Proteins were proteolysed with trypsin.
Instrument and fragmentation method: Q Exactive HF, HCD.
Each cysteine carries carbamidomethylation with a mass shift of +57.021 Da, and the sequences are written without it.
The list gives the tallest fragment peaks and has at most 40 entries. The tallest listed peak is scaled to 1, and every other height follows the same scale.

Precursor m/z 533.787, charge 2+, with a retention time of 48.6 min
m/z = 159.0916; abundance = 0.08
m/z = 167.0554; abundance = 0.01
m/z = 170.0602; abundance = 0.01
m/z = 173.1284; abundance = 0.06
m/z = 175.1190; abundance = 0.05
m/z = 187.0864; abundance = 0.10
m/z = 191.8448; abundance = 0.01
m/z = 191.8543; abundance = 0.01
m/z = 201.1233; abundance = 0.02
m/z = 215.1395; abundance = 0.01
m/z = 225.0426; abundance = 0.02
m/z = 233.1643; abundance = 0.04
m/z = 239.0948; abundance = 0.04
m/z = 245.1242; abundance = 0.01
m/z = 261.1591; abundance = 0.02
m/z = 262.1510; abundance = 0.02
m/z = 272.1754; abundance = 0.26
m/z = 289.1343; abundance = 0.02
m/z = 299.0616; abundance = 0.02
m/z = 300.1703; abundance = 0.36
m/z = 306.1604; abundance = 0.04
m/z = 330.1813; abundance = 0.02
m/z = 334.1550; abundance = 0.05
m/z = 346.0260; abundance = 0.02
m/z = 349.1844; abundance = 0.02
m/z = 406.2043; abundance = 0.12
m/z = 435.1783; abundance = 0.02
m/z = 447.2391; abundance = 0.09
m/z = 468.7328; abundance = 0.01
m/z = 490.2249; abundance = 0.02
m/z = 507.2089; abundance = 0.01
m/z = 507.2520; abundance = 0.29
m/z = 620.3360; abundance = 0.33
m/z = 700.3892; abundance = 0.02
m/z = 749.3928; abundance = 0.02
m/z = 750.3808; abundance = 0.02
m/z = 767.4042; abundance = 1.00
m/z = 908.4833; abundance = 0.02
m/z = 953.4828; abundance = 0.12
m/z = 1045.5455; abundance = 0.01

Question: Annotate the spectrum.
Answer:
y1	175.1190
y2	262.1510
y3	349.1844
y4	406.2043
y5	507.2520
y6	620.3360
y7	767.4042
y8	953.4828
b2	300.1703
b3	447.2391
y2-NH3	245.1242
y5-NH3	490.2249
y7-H2O	749.3928
y7-NH3	750.3808
y8-NH3++	468.7328
a2	272.1754
int. IT	215.1395
int. FI-CO	233.1643
int. FI	261.1591
int. WF-CO	306.1604
int. WF	334.1550
immonium W	159.0916

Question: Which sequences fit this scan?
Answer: IWFITGSSR - high